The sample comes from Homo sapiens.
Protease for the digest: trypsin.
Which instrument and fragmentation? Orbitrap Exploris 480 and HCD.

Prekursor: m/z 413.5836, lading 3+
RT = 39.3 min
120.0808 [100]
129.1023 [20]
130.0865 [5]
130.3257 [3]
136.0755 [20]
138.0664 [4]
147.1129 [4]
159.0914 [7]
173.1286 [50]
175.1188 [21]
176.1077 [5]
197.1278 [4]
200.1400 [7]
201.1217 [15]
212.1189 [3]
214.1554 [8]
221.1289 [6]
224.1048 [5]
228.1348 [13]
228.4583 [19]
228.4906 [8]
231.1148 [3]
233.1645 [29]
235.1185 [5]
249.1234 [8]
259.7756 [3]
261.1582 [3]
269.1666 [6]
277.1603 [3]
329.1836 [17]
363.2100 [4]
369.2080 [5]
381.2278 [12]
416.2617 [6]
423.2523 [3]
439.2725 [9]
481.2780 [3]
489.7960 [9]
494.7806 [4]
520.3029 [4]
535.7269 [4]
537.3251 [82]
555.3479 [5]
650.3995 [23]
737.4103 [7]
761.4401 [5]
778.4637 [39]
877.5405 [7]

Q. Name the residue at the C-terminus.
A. Arginine (R)

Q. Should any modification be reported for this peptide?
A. The answer is no.

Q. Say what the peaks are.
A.
175.1188 → y1 +R
537.3251 → y4 +PHK
269.1666 → y4^2+
778.4637 → y6 +QI
877.5405 → y7 +V
439.2725 → y7^2+
489.7960 → y8^2+ +T
261.1582 → b2 +LF
520.3029 → y4-NH3
761.4401 → y6-NH3
381.2278 → y6-NH3^2+
481.2780 → y8-NH3^2+
233.1645 → a2
173.1286 → internal TV-CO
200.1400 → internal VQ-CO
201.1217 → internal TV
221.1289 → internal FT-CO
228.1348 → internal VQ
231.1148 → internal FT-H2O
235.1185 → internal PH
249.1234 → internal FT
329.1836 → internal TVQ
120.0808 → imm(F)

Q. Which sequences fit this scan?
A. LFTVQIPHKR, firm, 99%

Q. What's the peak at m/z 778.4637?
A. m/z 778.4637 represents y6, namely the last 6 residues (QIPHKR), charge 1+.

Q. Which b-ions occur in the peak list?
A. b2.

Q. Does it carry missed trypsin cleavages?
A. Uncut after K9; total 1.

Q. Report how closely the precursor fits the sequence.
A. Error in ppm: -0.4 (calculated m/z 413.5838).